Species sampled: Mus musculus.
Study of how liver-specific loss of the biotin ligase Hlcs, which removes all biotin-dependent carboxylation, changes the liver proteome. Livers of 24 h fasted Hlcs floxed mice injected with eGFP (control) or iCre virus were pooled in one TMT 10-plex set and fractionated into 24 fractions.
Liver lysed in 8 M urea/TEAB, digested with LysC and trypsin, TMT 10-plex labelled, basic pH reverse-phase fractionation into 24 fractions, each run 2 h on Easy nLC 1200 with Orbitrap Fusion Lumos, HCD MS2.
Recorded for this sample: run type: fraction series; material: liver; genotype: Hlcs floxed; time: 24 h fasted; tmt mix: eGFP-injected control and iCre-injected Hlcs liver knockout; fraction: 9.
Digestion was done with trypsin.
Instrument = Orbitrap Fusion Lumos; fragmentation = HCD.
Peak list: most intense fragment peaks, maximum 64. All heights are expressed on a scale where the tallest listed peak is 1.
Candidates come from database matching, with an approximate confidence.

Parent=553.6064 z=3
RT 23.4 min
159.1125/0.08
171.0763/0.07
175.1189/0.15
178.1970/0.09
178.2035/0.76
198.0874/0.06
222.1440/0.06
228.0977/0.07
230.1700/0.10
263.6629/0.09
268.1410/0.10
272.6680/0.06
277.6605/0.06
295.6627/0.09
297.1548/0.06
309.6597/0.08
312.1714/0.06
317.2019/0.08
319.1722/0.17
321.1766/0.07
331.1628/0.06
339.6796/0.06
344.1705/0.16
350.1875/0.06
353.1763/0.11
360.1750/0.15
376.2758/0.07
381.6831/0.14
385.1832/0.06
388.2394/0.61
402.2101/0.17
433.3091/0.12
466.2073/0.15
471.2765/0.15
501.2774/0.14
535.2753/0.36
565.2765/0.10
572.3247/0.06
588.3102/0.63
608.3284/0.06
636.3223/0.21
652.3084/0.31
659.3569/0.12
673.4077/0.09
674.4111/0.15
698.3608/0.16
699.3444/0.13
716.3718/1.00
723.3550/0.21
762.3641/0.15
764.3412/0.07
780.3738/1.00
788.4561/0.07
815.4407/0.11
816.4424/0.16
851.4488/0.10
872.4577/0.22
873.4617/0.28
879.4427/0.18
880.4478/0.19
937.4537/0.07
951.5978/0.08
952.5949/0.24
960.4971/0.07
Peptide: (+229.16)-SAM(+15.99)TSGVQSVM(+15.99)GSR (99%)
Chemical formula: C62[13C]4H116N19[15N]O25S2
Precursor mass error: +0.4 ppm
Intensity explained: 62%
Bonds covered: 12 of 13
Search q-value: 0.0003
Protein match: Perilipin-3 (Plin3, Q9DBG5)
Protein's organism: Mus musculus
Stretches of unproven order: G12-S13
Fragment matches:
- y1, 175.1189
- y3, 319.1722
- y4, 466.2073
- y5, 565.2765
- y6, 652.3084
- b1, 317.2019
- b2, 388.2394
- b3, 535.2753
- b4, 636.3223
- b5, 723.3550
- b6, 780.3738
- b7, 879.4427
- y4-CH4SO, 402.2101
- y5-CH4SO, 501.2774
- y6-CH4SO, 588.3102
- y7-CH4SO, 716.3718
- y7-H2O(2+), 381.6831
- y8-CH4SO, 815.4407
- y9-CH4SO, 872.4577
- b3-CH4SO, 471.2765
- b4-CH4SO, 572.3247
- b5-CH4SO, 659.3569
- b6-H2O, 762.3641
- a4, 608.3284
- a7, 851.4488
- intact tag, 230.1700
- b7 isotope, 880.4478